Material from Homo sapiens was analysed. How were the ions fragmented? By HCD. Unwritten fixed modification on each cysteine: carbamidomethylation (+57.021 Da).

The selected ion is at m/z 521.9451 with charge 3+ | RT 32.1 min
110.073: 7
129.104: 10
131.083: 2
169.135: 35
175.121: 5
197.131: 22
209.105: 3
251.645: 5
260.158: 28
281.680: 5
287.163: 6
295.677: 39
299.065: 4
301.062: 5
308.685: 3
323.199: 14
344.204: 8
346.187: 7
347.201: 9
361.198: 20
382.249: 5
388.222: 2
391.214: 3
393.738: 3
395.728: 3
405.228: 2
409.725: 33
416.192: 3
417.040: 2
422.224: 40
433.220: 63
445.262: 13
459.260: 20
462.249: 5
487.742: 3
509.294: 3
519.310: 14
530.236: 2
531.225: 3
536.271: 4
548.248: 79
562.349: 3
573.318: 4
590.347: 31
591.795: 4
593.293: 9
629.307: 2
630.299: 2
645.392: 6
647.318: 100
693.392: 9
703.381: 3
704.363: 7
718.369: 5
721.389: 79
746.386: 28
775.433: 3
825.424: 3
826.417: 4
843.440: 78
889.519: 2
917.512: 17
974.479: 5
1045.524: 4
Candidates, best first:
1. KGPVHAMPVVDSGNR | 99%
Theoretical neutral mass: 1562.7987 Da; Error: +9.4 ppm; Bonds covered: 11 of 14; Species: Homo sapiens
Annotation:
110.073 imm H
169.135 internal PV-CO
175.121 y1
197.131 internal PV
209.105 internal HA
251.645 b5-NH3 2+
260.158 b5 2+
287.163 b6-NH3 2+
295.677 b6 2+
346.187 y3
361.198 b7 2+
382.249 b4
391.214 internal GPVH
405.228 internal PVHA
409.725 b8 2+
416.192 y4-NH3
422.224 y8 2+
433.220 y4
459.260 b9 2+
487.742 y9 2+
519.310 b5
530.236 y5-H2O
531.225 y5-NH3
536.271 internal PVHAM
548.248 y5
562.349 a6
573.318 b6-NH3
590.347 b6
591.795 y11 2+
629.307 y6-H2O
647.318 y6
693.392 a7
703.381 b7-H2O
704.363 b7-NH3
718.369 y14 2+
721.389 b7
746.386 y7
825.424 y8-H2O
826.417 y8-NH3
843.440 y8
889.519 a9
917.512 b9
974.479 y9
1045.524 y10